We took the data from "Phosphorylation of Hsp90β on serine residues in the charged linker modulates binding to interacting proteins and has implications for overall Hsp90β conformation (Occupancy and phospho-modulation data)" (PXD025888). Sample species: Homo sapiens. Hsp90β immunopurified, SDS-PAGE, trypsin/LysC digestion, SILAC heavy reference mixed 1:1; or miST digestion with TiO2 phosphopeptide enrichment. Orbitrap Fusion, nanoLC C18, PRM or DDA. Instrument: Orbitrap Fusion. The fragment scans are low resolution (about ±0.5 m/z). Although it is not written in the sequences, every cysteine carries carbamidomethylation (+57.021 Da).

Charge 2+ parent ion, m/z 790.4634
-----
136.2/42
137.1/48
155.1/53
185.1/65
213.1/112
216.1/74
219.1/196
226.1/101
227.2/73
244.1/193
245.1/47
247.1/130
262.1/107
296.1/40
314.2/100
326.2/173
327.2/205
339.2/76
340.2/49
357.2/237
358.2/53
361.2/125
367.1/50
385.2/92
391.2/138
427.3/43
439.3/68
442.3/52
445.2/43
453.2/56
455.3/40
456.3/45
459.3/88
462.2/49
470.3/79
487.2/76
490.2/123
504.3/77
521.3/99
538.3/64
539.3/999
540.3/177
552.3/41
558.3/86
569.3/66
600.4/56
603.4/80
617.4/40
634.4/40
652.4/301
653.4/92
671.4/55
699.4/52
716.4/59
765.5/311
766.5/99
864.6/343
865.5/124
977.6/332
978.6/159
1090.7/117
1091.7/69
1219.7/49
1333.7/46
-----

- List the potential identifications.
  VFNELLVLLPDTAK(+8)
Confidence: almost certain
Runners-up: n/a

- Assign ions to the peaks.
  137.1 [y1-H2O] | 155.1 [y1] | 219.1 [a2] | 226.1 [y2] | 247.1 [b2] | 327.2 [y3] | 361.2 [b3] | 442.3 [y4] | 462.2 [a4] | 490.2 [b4] | 521.3 [y5-H2O] | 539.3 [y5] | 540.3 [y5 iso1] | 603.4 [b5] | 634.4 [y6-H2O] | 652.4 [y6] | 653.4 [y6 iso1] | 699.4 [b6-NH3] | 716.4 [b6] | 765.5 [y7] | 766.5 [y7 iso1] | 864.6 [y8] | 865.5 [y8 iso1] | 977.6 [y9] | 978.6 [y9 iso1] | 1090.7 [y10] | 1091.7 [y10 iso1] | 1219.7 [y11] | 1333.7 [y12]

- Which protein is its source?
  E3 ubiquitin-protein ligase ZNF598 (ZNF598, Q86UK7), residues 810 to 823.